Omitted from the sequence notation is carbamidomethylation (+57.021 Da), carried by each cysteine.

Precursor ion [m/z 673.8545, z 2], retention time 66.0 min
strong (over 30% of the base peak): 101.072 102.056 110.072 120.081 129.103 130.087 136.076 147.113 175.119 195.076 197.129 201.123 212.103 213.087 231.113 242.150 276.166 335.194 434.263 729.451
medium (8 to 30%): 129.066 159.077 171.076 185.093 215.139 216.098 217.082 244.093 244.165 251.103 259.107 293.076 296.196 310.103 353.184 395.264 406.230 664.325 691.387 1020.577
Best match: NPDYQPVVVSTK
Reliability: firm
Mods: none | Monoisotopic mass: 1345.6878 Da | Backbone bonds with an ion: 6 of 11 | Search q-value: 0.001 | Measured neutral mass: 1345.694 Da
What each peak is: 729.451 y7; 147.113 y1; 136.076 Y immonium; 129.103 y1-H2O; 101.072 Q immonium; 212.103 b2; 130.087 y1-NH3; 335.194 y3; 195.076 b2-NH3; 434.263 y4; 296.196 internal-PVV; 310.103 b3-NH3; 1020.577 y9; 395.264 internal-PVVV

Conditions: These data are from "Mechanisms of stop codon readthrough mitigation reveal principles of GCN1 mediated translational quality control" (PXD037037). The study's record names Caenorhabditis elegans and Homo sapiens. The proteins underwent trypsin digestion. Peptides were fragmented with HCD and the spectra were recorded on Q Exactive HF.